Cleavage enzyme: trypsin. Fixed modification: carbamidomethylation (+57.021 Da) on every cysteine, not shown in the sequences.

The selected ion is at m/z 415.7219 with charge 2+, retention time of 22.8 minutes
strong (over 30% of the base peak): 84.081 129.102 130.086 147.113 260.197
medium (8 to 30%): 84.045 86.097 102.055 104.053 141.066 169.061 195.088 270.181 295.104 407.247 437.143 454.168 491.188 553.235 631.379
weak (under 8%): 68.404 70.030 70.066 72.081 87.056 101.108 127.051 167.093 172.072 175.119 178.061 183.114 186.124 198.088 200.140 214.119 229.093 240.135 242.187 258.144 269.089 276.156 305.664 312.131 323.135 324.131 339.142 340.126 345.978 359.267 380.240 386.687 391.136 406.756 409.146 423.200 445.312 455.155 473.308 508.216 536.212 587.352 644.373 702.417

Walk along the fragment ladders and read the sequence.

The precursor ion (m/z 415.7219, charge 2+) has a neutral mass of 829.429 Da.

y series, C-terminal residue first, counted from water plus a proton (19.018):
y1 147.113: +128.095 = K
y2 260.197: +113.084 = L/I
y3 359.267: +99.070 = V
y4 473.308: +114.041 = N
y5 587.352: +114.044 = N
y6 644.373: +57.021 = G
Delta (MH+ - last y): 186.06 = a gap consistent with W, or A + D, or E + G

Partial sequence: [186.06 Da]GNNVLK. Any L could be I.

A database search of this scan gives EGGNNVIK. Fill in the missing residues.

EG accounts for the 186.06 gap (calc. 186.064).
Calculated mass 829.429 Da; observed 829.429 Da.

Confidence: 99%
Assignments: 147.113 y1, 129.102 y1-H2O, 84.081 imm. K-NH3, 130.086 y1-NH3, 260.197 y2, 84.045 imm. E-H2O, 169.061 b2-H2O, 454.168 b5-H2O, 86.097 imm. L/I, 102.055 a1, 553.235 b6-H2O, 473.308 y4, 359.267 y3, 72.081 imm. V, 172.072 internal GN, 455.155 b5-NH3, 87.056 imm. N, 186.124 internal NV-CO, 340.126 b4-H2O, 644.373 y6, 214.119 internal NV, 242.187 y2-H2O, 587.352 y5, 101.108 imm. K, 229.093 internal NN